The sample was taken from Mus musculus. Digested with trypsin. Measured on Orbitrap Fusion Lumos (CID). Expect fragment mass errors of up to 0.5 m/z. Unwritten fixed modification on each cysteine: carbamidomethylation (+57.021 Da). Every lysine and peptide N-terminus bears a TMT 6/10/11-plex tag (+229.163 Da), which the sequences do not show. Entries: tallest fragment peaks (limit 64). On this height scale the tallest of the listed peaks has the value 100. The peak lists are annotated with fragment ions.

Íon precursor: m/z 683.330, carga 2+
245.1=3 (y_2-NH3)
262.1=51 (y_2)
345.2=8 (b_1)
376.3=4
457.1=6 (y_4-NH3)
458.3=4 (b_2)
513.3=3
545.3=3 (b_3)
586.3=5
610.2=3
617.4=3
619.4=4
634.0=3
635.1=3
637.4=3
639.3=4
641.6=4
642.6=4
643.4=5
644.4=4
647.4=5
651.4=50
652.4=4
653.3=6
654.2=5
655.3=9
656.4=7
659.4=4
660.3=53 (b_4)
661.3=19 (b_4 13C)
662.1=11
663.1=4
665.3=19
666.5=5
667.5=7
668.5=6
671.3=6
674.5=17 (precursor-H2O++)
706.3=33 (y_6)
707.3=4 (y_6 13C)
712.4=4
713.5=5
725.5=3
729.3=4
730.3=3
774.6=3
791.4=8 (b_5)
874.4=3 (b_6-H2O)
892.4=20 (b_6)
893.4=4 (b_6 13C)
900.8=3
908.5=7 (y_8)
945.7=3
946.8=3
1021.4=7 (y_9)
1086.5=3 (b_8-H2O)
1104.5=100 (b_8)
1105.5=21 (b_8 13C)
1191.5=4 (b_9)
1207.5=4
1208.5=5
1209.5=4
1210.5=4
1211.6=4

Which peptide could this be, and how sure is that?
DISDMTPDSR (0.99)

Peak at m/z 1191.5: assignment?
Ion b_9 is the peak at m/z 1191.5: the first 9 residues (DISDMTPDS), charge 1+.